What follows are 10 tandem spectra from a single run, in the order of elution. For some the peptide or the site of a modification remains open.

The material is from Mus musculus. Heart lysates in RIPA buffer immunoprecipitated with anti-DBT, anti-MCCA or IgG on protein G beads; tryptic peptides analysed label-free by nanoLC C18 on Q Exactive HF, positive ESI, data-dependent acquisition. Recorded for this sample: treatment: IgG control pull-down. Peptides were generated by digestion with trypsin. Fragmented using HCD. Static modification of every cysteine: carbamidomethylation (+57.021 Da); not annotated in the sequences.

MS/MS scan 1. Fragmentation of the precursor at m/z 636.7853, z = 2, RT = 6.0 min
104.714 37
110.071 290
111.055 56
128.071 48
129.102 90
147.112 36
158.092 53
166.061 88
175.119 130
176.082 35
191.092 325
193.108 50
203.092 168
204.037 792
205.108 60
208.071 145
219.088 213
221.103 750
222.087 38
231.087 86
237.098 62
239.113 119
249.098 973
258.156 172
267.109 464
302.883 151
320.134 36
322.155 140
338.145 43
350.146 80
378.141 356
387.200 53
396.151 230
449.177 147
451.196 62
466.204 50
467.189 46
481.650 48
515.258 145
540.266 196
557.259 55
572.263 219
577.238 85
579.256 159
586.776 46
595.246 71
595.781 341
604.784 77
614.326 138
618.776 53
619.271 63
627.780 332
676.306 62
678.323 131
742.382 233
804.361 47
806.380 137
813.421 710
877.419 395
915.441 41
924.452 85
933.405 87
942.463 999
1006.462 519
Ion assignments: 175.119 [y1 +R], 322.155 [y2 +M(+15.99)], 451.196 [y3 +E], 579.256 [y4 +Q], 678.323 [y5 +V], 806.380 [y6 +Q], 877.419 [y7 +A], 1006.462 [y8 +E], 572.263 [y9(2+) +H], 267.109 [b2 +(+42.01)-SH], 396.151 [b3 +E], 467.189 [b4 +A], 595.246 [b5 +Q], 158.092 [y1-NH3], 258.156 [y2-CH4SO], 387.200 [y3-CH4SO], 515.258 [y4-CH4SO], 614.326 [y5-CH4SO], 742.382 [y6-CH4SO], 813.421 [y7-CH4SO], 942.463 [y8-CH4SO], 540.266 [y9-CH4SO(2+)], 249.098 [b2-H2O], 378.141 [b3-H2O], 449.177 [b4-H2O], 577.238 [b5-H2O], 676.306 [b6-H2O], 804.361 [b7-H2O], 933.405 [b8-H2O], 239.113 [a2], 604.784 [precursor-CH4SO(2+)], 627.780 [precursor-H2O(2+)], 320.134 [HEA-H2O internal], 338.145 [HEA internal], 466.204 [HEAQ internal], 110.071 [Imm-H]
Proposed sequence: (+42.01)-SHEAQVQEM(+15.99)R (0.90)
Chemical formula: C50H81N17O20S
Precursor mass error: -0.3 ppm
Share of listed intensity explained: 67%
Measured neutral mass: 1271.556 Da

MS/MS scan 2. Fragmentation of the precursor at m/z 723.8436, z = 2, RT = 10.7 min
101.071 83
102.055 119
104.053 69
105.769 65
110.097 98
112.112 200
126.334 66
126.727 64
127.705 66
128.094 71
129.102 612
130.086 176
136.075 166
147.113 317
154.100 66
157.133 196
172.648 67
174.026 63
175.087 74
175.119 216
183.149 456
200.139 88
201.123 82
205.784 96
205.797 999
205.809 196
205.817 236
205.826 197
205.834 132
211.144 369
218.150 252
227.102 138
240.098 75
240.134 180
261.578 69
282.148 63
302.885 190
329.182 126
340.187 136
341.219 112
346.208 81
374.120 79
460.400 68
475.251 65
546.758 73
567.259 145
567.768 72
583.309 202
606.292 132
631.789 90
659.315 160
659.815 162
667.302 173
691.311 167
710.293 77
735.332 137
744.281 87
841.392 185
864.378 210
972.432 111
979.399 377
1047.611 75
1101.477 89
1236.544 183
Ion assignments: 147.113 [y1 +K], 218.150 [y2 +A], 346.208 [y3 +Q], 475.251 [y4 +E], 606.292 [y5 +M], 735.332 [y6 +E], 864.378 [y7 +E], 979.399 [y8 +D], 1236.544 [y10 +EK], 211.144 [b2 +(+26.02)-LA], 340.187 [b3 +E], 583.309 [b5 +KD], 841.392 [b7 +EE], 972.432 [b8 +M], 1101.477 [b9 +E], 129.102 [y1-H2O], 130.086 [y1-NH3], 200.139 [y2-H2O], 201.123 [y2-NH3], 329.182 [y3-NH3], 112.112 [a1], 183.149 [a2], 374.120 [DEE internal], 101.071 [Imm-Q], 102.055 [Imm-E], 104.053 [Imm-M]
Proposed sequence: (+26.02)-LAEKDEEMEQAK (0.80); alternatively anything else (0.20)
Measured neutral mass: 1445.673 Da

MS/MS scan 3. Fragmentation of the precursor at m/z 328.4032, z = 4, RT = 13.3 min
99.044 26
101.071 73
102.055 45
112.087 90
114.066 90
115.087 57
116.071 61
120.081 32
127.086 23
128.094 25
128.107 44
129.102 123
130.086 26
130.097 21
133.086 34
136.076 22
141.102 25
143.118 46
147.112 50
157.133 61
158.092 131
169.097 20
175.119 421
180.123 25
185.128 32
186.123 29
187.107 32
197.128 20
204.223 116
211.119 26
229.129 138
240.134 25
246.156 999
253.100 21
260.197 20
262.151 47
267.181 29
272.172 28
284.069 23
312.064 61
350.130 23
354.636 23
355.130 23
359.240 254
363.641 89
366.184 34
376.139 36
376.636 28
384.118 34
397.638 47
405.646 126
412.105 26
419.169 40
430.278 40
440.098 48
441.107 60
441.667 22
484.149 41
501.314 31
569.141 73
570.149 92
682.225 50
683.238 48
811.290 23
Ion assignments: 175.119 [y1 +R], 246.156 [y2 +A], 359.240 [y3 +L], 180.123 [y3(2+)], 430.278 [y4 +A], 501.314 [y5 +A], 440.098 [b3 +KEE(+52.91)], 569.141 [b4 +E], 682.225 [b5 +L], 405.646 [b6(2+) +Q], 158.092 [y1-NH3], 229.129 [y2-NH3], 240.134 [b2-H2O], 412.105 [a3], 157.133 [AL-CO internal], 185.128 [AL internal], 101.071 [Imm-Q], 102.055 [Imm-E], 112.087 [Imm-R-NH3]
Proposed sequence: KEEELQAALAR with an iron(III) ion in place of three protons (+52.911 Da) (unlocalised) (0.90)
Measured neutral mass: 1309.584 Da

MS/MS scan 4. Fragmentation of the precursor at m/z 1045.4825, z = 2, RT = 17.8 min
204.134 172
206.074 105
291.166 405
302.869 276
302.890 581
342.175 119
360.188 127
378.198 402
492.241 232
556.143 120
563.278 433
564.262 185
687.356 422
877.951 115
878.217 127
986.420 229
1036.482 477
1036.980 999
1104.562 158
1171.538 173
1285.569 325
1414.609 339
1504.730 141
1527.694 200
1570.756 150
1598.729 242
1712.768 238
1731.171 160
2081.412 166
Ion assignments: 204.134 [y2 +GK], 291.166 [y3 +S], 378.198 [y4 +S], 492.241 [y5 +N], 563.278 [y6 +A], 1104.562 [y11], 1504.730 [y14 +RDE], 986.420 [b8], 1285.569 [b11 +LAD], 1414.609 [b12 +E], 1527.694 [b13 +I], 1598.729 [b14 +A], 1712.768 [b15 +N], 360.188 [y4-H2O], 1036.482 [precursor-H2O(2+)], 1036.980 [precursor-NH3(2+)]
Proposed sequence: Q(+0.98)AQQERDELADEIANSSGK (0.45); alternatively QAQ(+0.98)QERDELADEIANSSGK (0.25); alternatively QAQQ(+0.98)ERDELADEIANSSGK (0.25)
The site of the modification is ambiguous.
Measured neutral mass: 2088.950 Da

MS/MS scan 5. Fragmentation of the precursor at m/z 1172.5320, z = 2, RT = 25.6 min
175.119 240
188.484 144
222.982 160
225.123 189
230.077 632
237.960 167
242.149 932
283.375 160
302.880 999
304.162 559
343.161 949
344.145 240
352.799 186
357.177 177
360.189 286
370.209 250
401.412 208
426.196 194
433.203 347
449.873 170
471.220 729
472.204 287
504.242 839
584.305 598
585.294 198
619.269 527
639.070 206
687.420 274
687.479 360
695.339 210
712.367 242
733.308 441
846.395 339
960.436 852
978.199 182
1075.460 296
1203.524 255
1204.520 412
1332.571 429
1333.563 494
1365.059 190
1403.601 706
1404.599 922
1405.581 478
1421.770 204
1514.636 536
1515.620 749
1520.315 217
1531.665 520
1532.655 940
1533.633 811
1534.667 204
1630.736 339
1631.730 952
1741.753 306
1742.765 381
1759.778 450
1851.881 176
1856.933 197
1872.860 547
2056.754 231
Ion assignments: 175.119 [y1 +R], 304.162 [y2 +E], 433.203 [y3 +E], 504.242 [y4 +A], 619.269 [y5 +D], 733.308 [y6 +N], 846.395 [y7 +L], 960.436 [y8 +N], 1075.460 [y9 +D], 1204.520 [y10 +Q(+0.98)], 1333.563 [y11 +E], 1404.599 [y12 +A], 1532.655 [y13 +Q], 1631.730 [y14 +V], 1759.778 [y15 +Q], 1872.860 [y16 +L], 230.077 [b2 +ND], 343.161 [b3 +L], 471.220 [b4 +Q], 584.305 [b5 +L], 712.367 [b6 +Q], 1514.636 [y13-H2O], 1515.620 [y13-NH3], 1741.753 [y15-H2O], 1742.765 [y15-NH3], 695.339 [b6-NH3], 242.149 [LQ internal], 357.177 [DLQ internal], 370.209 [QLQ internal], 472.204 [Q(+0.98)DNL internal]
Proposed sequence: NDLQLQVQAEQ(+0.98)DNLNDAEER at M+1 (0.80); alternatively anything else (0.20)
Measured neutral mass: 2343.049 Da (M+1 peak)

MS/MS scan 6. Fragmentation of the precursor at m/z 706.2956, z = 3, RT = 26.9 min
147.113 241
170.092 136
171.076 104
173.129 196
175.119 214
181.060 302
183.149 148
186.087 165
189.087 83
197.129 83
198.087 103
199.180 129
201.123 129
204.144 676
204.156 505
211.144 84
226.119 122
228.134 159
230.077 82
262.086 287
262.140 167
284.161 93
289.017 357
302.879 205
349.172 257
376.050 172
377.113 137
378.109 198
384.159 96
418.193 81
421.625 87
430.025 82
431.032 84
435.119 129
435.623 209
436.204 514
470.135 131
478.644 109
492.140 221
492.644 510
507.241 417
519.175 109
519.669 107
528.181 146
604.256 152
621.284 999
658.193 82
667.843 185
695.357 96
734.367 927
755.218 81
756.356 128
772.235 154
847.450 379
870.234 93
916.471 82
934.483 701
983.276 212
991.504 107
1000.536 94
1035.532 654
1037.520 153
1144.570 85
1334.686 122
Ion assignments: 147.113 [y1 +K], 262.140 [y2 +D], 349.172 [y3 +S], 436.204 [y4 +S], 507.241 [y5 +A], 621.284 [y6 +N], 734.367 [y7 +L], 847.450 [y8 +L], 934.483 [y9 +S], 1035.532 [y10 +T], 262.086 [b2 +NM(+15.99)], 430.025 [b3 +D(+52.91)], 983.276 [b8], 418.193 [y4-H2O], 604.256 [y6-NH3], 916.471 [y9-H2O], 198.087 [b2-CH4SO], 171.076 [TS-H2O internal], 173.129 [VT-CO internal], 183.149 [PL-CO internal], 186.087 [NA internal], 189.087 [TS internal], 201.123 [VT internal], 211.144 [PL internal], 228.134 [LN internal], 230.077 [ND internal]
Proposed sequence: NM(+15.99)DPLNDNVTSLLNASSDK, carrying an iron(III) ion in place of three protons (+52.911 Da) at an undetermined site (0.90)
Measured neutral mass: 2115.865 Da

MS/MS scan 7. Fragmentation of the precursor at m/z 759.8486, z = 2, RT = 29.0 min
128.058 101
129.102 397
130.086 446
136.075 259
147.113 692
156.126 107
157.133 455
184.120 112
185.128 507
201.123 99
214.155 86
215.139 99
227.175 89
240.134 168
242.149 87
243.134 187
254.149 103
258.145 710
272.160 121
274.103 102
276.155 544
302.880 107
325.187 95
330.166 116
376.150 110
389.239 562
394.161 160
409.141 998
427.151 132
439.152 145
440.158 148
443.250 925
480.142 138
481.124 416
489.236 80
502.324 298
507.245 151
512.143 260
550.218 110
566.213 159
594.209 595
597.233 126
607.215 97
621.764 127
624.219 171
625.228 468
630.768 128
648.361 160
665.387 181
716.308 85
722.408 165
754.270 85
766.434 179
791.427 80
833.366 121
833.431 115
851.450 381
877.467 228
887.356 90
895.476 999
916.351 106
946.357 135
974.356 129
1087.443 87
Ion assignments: 147.113 [y1 +K], 276.155 [y2 +E], 389.239 [y3 +L], 502.324 [y4 +L], 665.387 [y5 +Y], 766.434 [y6 +T], 895.476 [y7 +E], 185.128 [b2 +LA], 272.160 [b3 +S], 624.219 [b6 +AD(+52.91)I], 129.102 [y1-H2O], 130.086 [y1-NH3], 258.145 [y2-H2O], 648.361 [y5-NH3], 877.467 [y7-H2O], 254.149 [b3-H2O], 325.187 [b4-H2O], 157.133 [a2], 215.139 [IE-CO internal], 227.175 [LL internal], 243.134 [IE internal], 376.150 [ETY-H2O internal], 394.161 [ETY internal], 507.245 [IETY internal], 136.075 [Imm-Y]
Proposed sequence: LASADIETYLLEK + an iron(III) ion in place of three protons (+52.911 Da) (site open) (0.90)
Measured neutral mass: 1517.683 Da

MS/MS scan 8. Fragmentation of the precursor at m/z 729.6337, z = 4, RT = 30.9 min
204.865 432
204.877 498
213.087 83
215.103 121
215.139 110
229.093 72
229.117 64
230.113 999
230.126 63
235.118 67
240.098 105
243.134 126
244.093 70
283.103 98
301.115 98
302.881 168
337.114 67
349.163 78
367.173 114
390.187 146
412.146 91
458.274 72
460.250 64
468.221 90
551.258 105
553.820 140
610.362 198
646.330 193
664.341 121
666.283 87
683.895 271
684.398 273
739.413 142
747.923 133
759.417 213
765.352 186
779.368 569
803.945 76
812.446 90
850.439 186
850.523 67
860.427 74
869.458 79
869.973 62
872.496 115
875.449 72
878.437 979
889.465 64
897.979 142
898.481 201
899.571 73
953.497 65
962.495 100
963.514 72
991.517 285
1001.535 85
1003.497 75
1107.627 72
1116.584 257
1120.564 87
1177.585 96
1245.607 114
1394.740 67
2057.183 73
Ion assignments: 553.820 [y10(2+)], 610.362 [y11(2+) +I], 683.895 [y12(2+) +F], 747.923 [y13(2+) +Q], 812.446 [y14(2+) +E], 897.979 [y16(2+) +GN], 962.495 [y17(2+) +E], 551.258 [b5], 664.341 [b6 +I], 779.368 [b7 +N(+0.98)], 390.187 [b7(2+)], 878.437 [b8 +V], 991.517 [b9 +L], 1120.564 [b10 +E], 1177.585 [b11 +G], 739.413 [y13-NH3(2+)], 889.465 [y16-NH3(2+)], 953.497 [y17-H2O(2+)], 860.427 [b8-H2O], 850.439 [a8], 215.103 [N(+0.98)V internal], 215.139 [LE-CO internal], 229.117 [IN(+0.98) internal], 235.118 [HP internal], 243.134 [LE internal], 244.093 [NE internal], 283.103 [EGN-H2O internal], 301.115 [EGN internal], 684.398 [y12(2+) isotope], 898.481 [y16(2+) isotope]
Proposed sequence: LGEHNIN(+0.98)VLEGNEQFIDAANIIKHPK at M+1 (0.90)
Chemical formula: C129H204N36O41
Share of listed intensity explained: 51%
Measured neutral mass: 2914.506 Da (M+1 peak)

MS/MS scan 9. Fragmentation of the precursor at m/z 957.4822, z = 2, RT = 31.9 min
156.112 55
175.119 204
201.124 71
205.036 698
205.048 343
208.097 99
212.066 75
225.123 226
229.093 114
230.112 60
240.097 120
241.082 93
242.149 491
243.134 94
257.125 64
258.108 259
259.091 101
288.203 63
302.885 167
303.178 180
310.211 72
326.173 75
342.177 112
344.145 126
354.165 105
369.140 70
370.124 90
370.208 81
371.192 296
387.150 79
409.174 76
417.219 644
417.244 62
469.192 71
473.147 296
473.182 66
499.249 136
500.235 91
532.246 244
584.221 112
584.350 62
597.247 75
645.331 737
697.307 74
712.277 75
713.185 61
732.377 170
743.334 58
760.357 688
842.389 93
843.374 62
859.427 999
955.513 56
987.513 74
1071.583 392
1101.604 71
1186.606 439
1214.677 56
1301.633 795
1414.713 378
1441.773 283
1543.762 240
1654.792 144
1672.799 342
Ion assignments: 175.119 [y1 +R], 303.178 [y2 +Q], 417.219 [y3 +N], 532.246 [y4 +D], 645.331 [y5 +L], 760.357 [y6 +D], 859.427 [y7 +V], 1071.583 [y9 +LV], 1186.606 [y10 +D], 1301.633 [y11 +D], 1414.713 [y12 +L], 1543.762 [y13 +E], 1672.799 [y14 +Q(+0.98)], 242.149 [b2 +LQ], 371.192 [b3 +Q(+0.98)], 500.235 [b4 +E], 843.374 [b7 +LDD], 743.334 [y6-NH3], 1654.792 [y14-H2O], 225.123 [b2-NH3], 354.165 [b3-NH3], 230.112 [QQ(+0.98)-CO internal], 241.082 [Q(+0.98)E-H2O internal], 243.134 [EL internal], 258.108 [QQ(+0.98) internal], 259.091 [Q(+0.98)E internal], 344.145 [LDD internal], 369.140 [QQ(+0.98)E-H2O internal], 387.150 [QQ(+0.98)E internal]
Proposed sequence: LQQ(+0.98)ELDDLVVDLDNQR (0.90); alternatively LQQELDDLVVDLDNQR at M+1 (0.05)
Either deamidation, or the instrument picked a heavier isotope.
Chemical formula: C80H132N22O32
Precursor mass error: +6.3 ppm
Share of listed intensity explained: 67%
Measured neutral mass: 1912.950 Da

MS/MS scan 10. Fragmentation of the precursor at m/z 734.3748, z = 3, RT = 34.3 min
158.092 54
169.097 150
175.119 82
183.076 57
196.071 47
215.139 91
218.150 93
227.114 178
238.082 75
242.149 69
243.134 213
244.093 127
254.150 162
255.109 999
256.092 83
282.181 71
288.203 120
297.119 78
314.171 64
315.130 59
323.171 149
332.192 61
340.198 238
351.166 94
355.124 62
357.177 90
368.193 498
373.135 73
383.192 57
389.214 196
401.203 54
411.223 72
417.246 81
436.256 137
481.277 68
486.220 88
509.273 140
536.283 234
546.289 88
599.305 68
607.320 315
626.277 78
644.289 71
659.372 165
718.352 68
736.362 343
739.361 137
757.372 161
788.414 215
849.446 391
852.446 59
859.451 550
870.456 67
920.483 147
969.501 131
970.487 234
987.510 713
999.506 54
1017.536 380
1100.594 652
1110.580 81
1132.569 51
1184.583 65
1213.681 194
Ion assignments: 218.150 [y2 +AK], 332.192 [y3 +N], 389.214 [y4 +G], 536.283 [y5 +F], 607.320 [y6 +A], 736.362 [y7 +E], 849.446 [y8 +L], 920.483 [y9 +A], 1017.536 [y10 +P], 509.273 [y10(2+)], 1132.569 [y11 +N(+0.98)], 401.203 [b4], 644.289 [b6 +DQ], 757.372 [b7 +I], 870.456 [b8 +I], 1184.583 [b11 +QAN(+0.98)], 718.352 [y7-H2O], 254.150 [b3-H2O], 383.192 [b4-H2O], 626.277 [b6-H2O], 739.361 [b7-H2O], 852.446 [b8-H2O], 282.181 [PAL internal], 314.171 [ALE internal], 315.130 [QAN(+0.98) internal], 355.124 [EDQ-H2O internal], 357.177 [DQI internal], 373.135 [EDQ internal], 411.223 [PALE internal], 486.220 [LEDQ internal]
Proposed sequence: GTLEDQIIQAN(+0.98)PALEAFGNAK (0.60); alternatively GTLEDQIIQ(+0.98)ANPALEAFGNAK (0.40)
The site of the modification is ambiguous.
Measured neutral mass: 2200.103 Da